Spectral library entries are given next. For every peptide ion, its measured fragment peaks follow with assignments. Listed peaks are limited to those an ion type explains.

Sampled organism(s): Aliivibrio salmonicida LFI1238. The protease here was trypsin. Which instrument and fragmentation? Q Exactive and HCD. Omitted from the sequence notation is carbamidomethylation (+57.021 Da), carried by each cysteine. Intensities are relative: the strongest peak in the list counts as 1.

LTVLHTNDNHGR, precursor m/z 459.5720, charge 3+
110.07(1.00) = Imm-H,
475.71(0.64) = y8^2,
466.71(0.49) = y8-H2O^2,
813.36(0.47) = y7,
187.14(0.42) = a2,
173.13(0.33) = int(TV-CO),
251.15(0.31) = int(LH),
483.24(0.23) = y4,
532.26(0.22) = y9^2,
215.14(0.22) = b2,
712.31(0.22) = y6,
201.12(0.22) = int(TV),
632.31(0.22) = y11^2,
197.13(0.17) = b2-H2O,
523.25(0.16) = y9-H2O^2,
232.14(0.15) = y2,
950.42(0.15) = y8,
175.12(0.14) = y1,
296.20(0.13) = b3-H2O,
239.11(0.13) = int(HT),
581.79(0.12) = y10^2,
369.20(0.11) = y3,
242.12(0.10) = y4^2,
623.31(0.10) = y11-H2O^2,
223.16(0.09) = int(LH-CO),
407.18(0.09) = y7^2
Probability correct: 0.99

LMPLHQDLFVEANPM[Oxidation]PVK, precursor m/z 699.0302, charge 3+
343.23(1.00) = y3,
217.14(0.81) = a2,
587.32(0.80) = y5,
901.44(0.48) = y8,
837.45(0.45) = y8-CH4SO,
147.11(0.45) = y1,
591.29(0.40) = int(PLHQD),
704.37(0.38) = int(PLHQDL),
1095.57(0.37) = b9,
948.50(0.37) = b8,
523.33(0.36) = y5-CH4SO,
772.40(0.34) = y7,
708.40(0.28) = y7-CH4SO,
701.36(0.23) = y6,
936.52(0.22) = y9-CH4SO,
245.13(0.22) = b2,
476.26(0.20) = int(PLHQ),
637.37(0.20) = y6-CH4SO,
835.41(0.20) = b7,
1000.51(0.20) = y9
Probability correct: 0.99

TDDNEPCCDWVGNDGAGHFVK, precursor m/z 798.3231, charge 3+
1001.48(1.00) = y10,
533.15(0.64) = int(PCCD),
715.39(0.36) = y7,
909.89(0.35) = y16^2,
258.09(0.34) = int(PC),
217.08(0.32) = b2,
575.19(0.32) = b5,
1100.55(0.31) = y11,
332.11(0.19) = b3,
719.23(0.19) = int(PCCDW),
587.33(0.18) = y5,
230.08(0.18) = int(DN),
393.25(0.17) = y3,
436.10(0.17) = int(CCD),
189.09(0.17) = a2,
1286.63(0.16) = y12,
418.12(0.16) = int(PCC),
230.10(0.15) = int(PC-CO),
446.15(0.15) = b4,
830.41(0.13) = y8,
944.46(0.13) = y9,
984.46(0.13) = y10-NH3,
818.30(0.11) = int(PCCDWV),
359.12(0.10) = int(DNE),
557.18(0.10) = b5-H2O,
244.09(0.10) = int(NE),
246.18(0.10) = y2,
429.12(0.09) = b4-NH3,
558.17(0.09) = b5-NH3,
342.16(0.08) = int(GHF),
530.31(0.08) = y4
Probability correct: 0.99

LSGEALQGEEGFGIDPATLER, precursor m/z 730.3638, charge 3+
686.38(1.00) = y6,
201.12(0.39) = b2,
801.41(0.31) = y7,
971.52(0.20) = y9,
173.13(0.16) = a2,
343.70(0.14) = y6^2,
175.12(0.13) = y1,
518.29(0.12) = y4,
589.33(0.10) = y5,
187.07(0.08) = int(GE),
458.22(0.08) = b5,
345.14(0.07) = int(SGEA),
205.10(0.06) = int(GF),
258.11(0.06) = int(GEA),
1071.49(0.05) = b11,
177.10(0.05) = int(GF-CO),
171.11(0.05) = int(GI),
914.49(0.05) = y8,
417.25(0.05) = y3,
440.21(0.05) = b5-H2O,
571.31(0.05) = b6,
274.10(0.04) = int(SGE),
304.16(0.04) = y2,
286.14(0.04) = int(GID)
Probability correct: 0.99

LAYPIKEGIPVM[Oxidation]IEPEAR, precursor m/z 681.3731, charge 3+
472.25(1.00) = y4,
714.38(0.67) = y6,
246.16(0.59) = y2,
797.41(0.50) = y7-CH4SO,
638.39(0.47) = int(PIKEGI),
861.41(0.45) = y7,
169.13(0.44) = int(PV-CO),
601.29(0.39) = y5,
993.54(0.39) = y9-CH4SO,
1057.54(0.35) = y9,
185.13(0.32) = b2,
344.16(0.32) = int(PVM[Oxidation]),
197.13(0.31) = int(PV),
157.13(0.25) = a2,
985.57(0.25) = b9,
529.27(0.25) = y9^2,
175.12(0.24) = y1,
183.15(0.23) = int(PI-CO),
428.25(0.19) = int(IKEG),
339.24(0.16) = int(PIK),
872.49(0.16) = b8,
211.14(0.14) = int(PI),
215.14(0.13) = int(IE-CO),
455.22(0.11) = y4-NH3,
261.12(0.11) = int(YP),
525.30(0.10) = int(PIKEG),
896.48(0.10) = y8-CH4SO,
497.27(0.10) = y9-CH4SO^2,
243.13(0.09) = int(IE)
Probability correct: 0.99